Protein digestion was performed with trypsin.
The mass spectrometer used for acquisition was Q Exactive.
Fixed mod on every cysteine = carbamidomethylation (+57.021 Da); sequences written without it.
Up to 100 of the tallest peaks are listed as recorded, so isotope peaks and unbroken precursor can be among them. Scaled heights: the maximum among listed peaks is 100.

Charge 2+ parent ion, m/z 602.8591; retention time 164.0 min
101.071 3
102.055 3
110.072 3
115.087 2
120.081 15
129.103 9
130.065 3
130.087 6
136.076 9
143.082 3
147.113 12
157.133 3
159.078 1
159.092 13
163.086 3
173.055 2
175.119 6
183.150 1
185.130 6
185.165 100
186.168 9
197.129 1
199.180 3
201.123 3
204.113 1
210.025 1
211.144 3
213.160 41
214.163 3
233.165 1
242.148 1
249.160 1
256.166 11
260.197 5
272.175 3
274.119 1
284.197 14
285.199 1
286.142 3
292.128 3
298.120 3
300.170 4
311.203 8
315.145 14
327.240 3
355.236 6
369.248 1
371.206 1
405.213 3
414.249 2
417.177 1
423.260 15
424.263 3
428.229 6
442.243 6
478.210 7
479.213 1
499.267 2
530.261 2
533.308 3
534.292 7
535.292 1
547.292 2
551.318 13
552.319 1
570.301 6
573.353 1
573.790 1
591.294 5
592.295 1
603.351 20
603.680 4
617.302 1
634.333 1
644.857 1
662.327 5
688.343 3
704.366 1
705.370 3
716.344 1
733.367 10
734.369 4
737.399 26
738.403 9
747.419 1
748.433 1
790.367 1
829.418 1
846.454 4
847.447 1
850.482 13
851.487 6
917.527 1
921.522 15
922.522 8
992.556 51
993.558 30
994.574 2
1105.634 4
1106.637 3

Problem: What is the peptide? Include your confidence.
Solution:
1. VIAALWQYIK - secure

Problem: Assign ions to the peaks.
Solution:
- y1, 147.113
- y2, 260.197
- y3, 423.260
- y4, 551.318
- y5, 737.399
- y6, 850.482
- y7, 921.522
- y8, 992.556
- y9, 1105.634
- b2, 213.160
- b3, 284.197
- b4, 355.236
- y1-H2O, 129.103
- y1-NH3, 130.087
- y4-H2O, 533.308
- y4-NH3, 534.292
- a2, 185.165
- a4, 327.240
- internal AA-CO, 115.087
- internal AA, 143.082
- internal IA-CO, 157.133
- internal IA, 185.130
- internal IAA, 256.166
- internal LW-CO, 272.175
- internal QY, 292.128
- internal LW, 300.170
- internal WQ, 315.145
- internal IAAL, 369.248
- internal ALW, 371.206
- internal QYI, 405.213
- internal LWQ, 428.229
- internal AALW, 442.243
- internal WQY, 478.210
- internal ALWQ, 499.267
- internal LWQY, 591.294
- imm Q, 101.071
- imm Y, 136.076
- imm W, 159.092
- a2 M+1, 186.168
- b2 M+1, 214.163
- b3 M+1, 285.199
- y3 M+1, 424.263
- internal WQY M+1, 479.213
- y4-NH3 M+1, 535.292
- y4 M+1, 552.319
- internal LWQY M+1, 592.295
- y5 M+1, 738.403
- y6 M+1, 851.487
- y7 M+1, 922.522
- y8 M+1, 993.558
- y9 M+1, 1106.637

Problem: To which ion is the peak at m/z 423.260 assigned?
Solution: m/z 423.260 is identified as y3, representing the last 3 residues (YIK), charge 1+.